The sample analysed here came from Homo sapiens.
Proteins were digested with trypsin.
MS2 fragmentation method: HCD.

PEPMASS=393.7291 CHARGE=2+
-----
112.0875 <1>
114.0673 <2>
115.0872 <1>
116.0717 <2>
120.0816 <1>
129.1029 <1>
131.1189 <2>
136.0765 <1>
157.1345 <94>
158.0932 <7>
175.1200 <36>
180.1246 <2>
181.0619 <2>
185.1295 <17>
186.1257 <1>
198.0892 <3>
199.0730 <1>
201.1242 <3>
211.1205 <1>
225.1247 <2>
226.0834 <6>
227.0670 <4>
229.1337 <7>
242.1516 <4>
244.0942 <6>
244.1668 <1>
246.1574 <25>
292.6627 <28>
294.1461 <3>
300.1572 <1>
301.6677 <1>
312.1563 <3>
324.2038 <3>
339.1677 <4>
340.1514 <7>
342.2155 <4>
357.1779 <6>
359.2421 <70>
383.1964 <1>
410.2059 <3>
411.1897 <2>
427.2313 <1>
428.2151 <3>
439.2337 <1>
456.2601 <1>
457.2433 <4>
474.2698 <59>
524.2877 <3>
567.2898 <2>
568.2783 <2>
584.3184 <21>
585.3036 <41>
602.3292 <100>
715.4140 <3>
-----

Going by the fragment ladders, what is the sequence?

The precursor is at m/z 393.7291, its charge is 2+, and its neutral mass is 785.444 Da.

Start at 19.018 (water plus a proton) and follow the y series from the C-terminus:
y1 175.1200: +156.1022 = R
y2 246.1574: +71.0374 = A
y3 359.2421: +113.0847 = L/I
y4 474.2698: +115.0277 = D
y5 602.3292: +128.0594 = Q
y6 715.4140: +113.0848 = L/I
Gap between the last y ion and the whole peptide (MH+): 71.04 = A

The b-ion series, read from the N-terminus, with a start of 1.007 (one proton):
b2 185.1295: +184.1222 = a gap that may be A + L/I (this step gives no order)
b4 428.2151: +243.0856 = a gap that may be D + Q, or E + N, or G + W (this step gives no order)
Gap from the last b ion to MH+ - H2O: 340.23 = a stretch that the mass alone does not identify

The match is the peptide ALQDLAR. Its calculated mass is 785.440 Da. Telling L from I takes more than these masses.

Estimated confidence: 0.99
Peak identities:
y1 175.1200
y2 246.1574
y3 359.2421
y4 474.2698
y5 602.3292
y5^2 301.6677
y6 715.4140
b2 185.1295
b4 428.2151
y1-NH3 158.0932
y2-NH3 229.1337
y3-NH3 342.2155
y4-H2O 456.2601
y4-NH3 457.2433
y5-H2O 584.3184
y5-NH3 585.3036
y5-H2O^2 292.6627
b4-H2O 410.2059
b4-NH3 411.1897
a2 157.1345
LQ internal 242.1516
QD internal 244.0942
DLA internal 300.1572
LQD internal 357.1779
imm R-NH3 112.0875